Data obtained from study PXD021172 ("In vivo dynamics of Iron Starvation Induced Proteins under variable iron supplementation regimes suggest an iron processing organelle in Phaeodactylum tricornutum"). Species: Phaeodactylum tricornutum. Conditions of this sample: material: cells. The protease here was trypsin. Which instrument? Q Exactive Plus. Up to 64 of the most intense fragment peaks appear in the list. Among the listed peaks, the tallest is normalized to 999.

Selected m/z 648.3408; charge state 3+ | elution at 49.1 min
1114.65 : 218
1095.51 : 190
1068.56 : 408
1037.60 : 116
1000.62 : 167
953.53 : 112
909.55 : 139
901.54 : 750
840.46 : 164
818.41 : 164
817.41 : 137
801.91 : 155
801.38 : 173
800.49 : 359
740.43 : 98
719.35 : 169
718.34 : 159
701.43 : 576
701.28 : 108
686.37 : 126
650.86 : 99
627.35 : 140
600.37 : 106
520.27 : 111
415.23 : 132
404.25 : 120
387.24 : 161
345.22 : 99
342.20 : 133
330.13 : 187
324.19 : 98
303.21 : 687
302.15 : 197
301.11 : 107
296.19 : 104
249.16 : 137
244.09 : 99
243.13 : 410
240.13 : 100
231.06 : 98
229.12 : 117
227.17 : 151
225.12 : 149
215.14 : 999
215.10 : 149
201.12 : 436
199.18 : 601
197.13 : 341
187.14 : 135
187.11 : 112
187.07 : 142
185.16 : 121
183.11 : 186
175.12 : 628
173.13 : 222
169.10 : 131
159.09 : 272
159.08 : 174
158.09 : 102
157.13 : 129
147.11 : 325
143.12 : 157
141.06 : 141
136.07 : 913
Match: ELVDDAGENVTVGLIDKR
Match confidence: 0.99
Competing matches: none close
PTMs: none; Monoisotopic mass: 1942.0007 Da; Precursor mass error: -0.1 ppm; Source protein: SEP domain-containing protein (PTTT1_LOCUS46761, A0A8J9SG95); Location: 35-52; Measured neutral mass: 1942.001 Da; Order not shown by the fragments: E1-L2, G7-E8, N9-V10, G13-D16
Interpreted peaks: 215.14 (a2); 901.54 (y8); 303.21 (y2); 175.12 (y1); 701.43 (y6); 243.13 (b2); 800.49 (y7); 1114.65 (y10); 330.13 (VDD internal); 225.12 (b2-H2O); 342.20 (b3); 686.37 (y13++); 301.11 (GEN internal); 158.09 (y1-NH3); 244.09 (DAG internal); 650.86 (y12++); 324.19 (b3-H2O)